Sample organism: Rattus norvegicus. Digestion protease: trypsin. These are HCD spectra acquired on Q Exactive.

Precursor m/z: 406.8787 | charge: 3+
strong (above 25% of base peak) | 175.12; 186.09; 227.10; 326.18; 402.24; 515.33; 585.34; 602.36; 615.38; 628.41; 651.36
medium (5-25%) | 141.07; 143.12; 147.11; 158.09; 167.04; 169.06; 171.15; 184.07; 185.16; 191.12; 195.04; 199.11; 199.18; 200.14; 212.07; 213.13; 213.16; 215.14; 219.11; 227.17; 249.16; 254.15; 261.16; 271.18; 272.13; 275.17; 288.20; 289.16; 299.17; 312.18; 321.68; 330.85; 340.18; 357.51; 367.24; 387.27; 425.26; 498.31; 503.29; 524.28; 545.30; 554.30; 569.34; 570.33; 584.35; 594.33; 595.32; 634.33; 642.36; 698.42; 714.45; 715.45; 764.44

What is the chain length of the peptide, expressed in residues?
Residues: 10.

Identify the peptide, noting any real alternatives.
NNPEIPELHR (confidence 0.99)

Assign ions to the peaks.
y(5) 651.36
y(1) 175.12
y(5) 2+ 326.18
y(3) 425.26
y(6) 764.44
y(2) 312.18
b(2)-NH3 212.07
int(PEI) 340.18
y(4) 554.30
y(8) 3+ 330.85
y(1)-NH3 158.09
y(3) 2+ 213.13
y(5)-NH3 634.33